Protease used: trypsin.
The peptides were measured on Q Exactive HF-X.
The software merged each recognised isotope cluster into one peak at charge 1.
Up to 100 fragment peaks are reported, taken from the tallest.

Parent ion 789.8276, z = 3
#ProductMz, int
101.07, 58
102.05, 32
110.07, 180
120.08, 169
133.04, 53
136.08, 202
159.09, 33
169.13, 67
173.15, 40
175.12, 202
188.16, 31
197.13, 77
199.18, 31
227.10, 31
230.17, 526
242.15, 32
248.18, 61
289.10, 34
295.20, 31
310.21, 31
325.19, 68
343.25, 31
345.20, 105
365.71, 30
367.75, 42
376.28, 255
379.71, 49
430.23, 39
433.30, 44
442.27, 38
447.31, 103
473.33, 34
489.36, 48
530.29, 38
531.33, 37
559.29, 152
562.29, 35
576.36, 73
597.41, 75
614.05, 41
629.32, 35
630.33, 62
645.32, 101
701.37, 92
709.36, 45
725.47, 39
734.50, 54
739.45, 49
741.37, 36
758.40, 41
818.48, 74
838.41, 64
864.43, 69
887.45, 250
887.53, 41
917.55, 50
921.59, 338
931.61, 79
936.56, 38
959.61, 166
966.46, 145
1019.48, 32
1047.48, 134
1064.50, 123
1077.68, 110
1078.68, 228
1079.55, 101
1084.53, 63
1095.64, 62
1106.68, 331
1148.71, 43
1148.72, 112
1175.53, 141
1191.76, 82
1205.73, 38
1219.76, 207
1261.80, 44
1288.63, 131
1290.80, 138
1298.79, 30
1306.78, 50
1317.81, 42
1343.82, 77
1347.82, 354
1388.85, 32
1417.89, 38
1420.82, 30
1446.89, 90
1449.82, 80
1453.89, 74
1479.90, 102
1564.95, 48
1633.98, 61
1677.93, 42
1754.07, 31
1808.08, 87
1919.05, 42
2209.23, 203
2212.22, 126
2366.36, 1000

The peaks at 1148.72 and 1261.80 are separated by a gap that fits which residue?
A difference of 113.08 is observed; it matches leucine or isoleucine (L/I), residue mass 113.08.

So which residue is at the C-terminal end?
Arginine, R.

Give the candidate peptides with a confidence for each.
[TMT6plex]-FK[TMT6plex]PGAFIAGVPVQPVLIR
Confidence: 99%

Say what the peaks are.
101.07 Q immonium | 120.08 F immonium | 175.12 y1 | 230.17 intact tag | 242.15 int(IAG) | 310.21 int(PVL) | 325.19 int(PVQ) | 367.75 b2++ | 597.41 y5 | 725.47 y6 | 734.50 b2 | 921.59 y8 | 931.61 a5 | 959.61 b5 | 1077.68 y10 | 1078.68 a6 | 1106.68 b6 | 1148.72 y11 | 1191.76 a7 | 1219.76 b7 | 1261.80 y12 | 1290.80 b8 | 1347.82 b9 | 1446.89 b10 | 1479.90 y14 | 1633.98 y16

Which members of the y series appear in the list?
y1, y5, y6, y8, y10, y11, y12, y14 and y16.